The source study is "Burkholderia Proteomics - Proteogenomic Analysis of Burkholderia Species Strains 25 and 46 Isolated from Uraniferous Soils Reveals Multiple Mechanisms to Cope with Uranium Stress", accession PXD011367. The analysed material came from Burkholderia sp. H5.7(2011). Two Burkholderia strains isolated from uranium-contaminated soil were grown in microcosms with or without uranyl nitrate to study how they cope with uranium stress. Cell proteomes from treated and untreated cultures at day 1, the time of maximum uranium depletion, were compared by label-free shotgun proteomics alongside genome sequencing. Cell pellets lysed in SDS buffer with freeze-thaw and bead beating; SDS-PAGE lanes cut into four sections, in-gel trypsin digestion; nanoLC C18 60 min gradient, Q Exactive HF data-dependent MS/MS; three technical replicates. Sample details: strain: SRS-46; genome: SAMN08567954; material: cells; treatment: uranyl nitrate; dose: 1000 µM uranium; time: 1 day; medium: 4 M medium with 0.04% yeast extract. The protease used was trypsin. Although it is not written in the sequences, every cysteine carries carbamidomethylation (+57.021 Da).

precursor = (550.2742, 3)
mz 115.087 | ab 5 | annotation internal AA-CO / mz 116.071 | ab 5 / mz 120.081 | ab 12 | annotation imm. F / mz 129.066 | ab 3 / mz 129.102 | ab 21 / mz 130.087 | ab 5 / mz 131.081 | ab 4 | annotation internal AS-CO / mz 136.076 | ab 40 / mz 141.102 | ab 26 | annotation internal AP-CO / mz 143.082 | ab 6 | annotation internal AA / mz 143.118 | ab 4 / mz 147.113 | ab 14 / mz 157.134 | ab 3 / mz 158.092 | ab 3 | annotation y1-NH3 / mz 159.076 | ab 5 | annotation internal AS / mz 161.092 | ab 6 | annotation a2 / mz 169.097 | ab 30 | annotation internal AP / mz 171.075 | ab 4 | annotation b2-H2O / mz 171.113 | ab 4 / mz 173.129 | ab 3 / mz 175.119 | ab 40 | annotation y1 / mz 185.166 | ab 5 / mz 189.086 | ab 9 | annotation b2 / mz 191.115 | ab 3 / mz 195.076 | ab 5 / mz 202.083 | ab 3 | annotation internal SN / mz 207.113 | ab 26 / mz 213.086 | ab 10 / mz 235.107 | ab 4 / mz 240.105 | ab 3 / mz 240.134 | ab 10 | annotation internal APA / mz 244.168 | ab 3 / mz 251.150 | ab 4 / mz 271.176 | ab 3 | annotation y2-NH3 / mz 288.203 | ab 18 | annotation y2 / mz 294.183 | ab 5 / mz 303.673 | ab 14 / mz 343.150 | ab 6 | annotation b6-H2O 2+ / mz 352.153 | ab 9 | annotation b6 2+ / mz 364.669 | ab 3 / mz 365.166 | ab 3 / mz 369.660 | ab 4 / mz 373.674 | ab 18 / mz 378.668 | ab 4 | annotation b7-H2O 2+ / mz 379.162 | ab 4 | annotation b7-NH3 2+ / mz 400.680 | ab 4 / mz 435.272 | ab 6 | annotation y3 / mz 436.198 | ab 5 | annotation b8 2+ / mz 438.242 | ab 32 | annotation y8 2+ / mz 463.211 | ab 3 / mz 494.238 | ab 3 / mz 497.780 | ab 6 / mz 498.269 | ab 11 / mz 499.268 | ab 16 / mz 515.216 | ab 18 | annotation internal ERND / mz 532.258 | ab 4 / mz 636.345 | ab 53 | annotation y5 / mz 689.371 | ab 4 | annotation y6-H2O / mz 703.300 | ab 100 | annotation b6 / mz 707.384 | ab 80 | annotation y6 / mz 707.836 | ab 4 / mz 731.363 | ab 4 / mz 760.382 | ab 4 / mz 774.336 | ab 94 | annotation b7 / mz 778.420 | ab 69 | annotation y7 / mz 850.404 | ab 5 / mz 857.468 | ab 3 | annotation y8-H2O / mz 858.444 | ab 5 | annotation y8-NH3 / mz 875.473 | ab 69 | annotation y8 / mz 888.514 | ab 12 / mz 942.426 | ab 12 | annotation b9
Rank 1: STERNDAPAASNFIR
Probability correct: 99%
PTMs: none; Formula: C68H109N23O25; Bonds covered: 9 of 14; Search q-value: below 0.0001; Observed mass: 1647.801 Da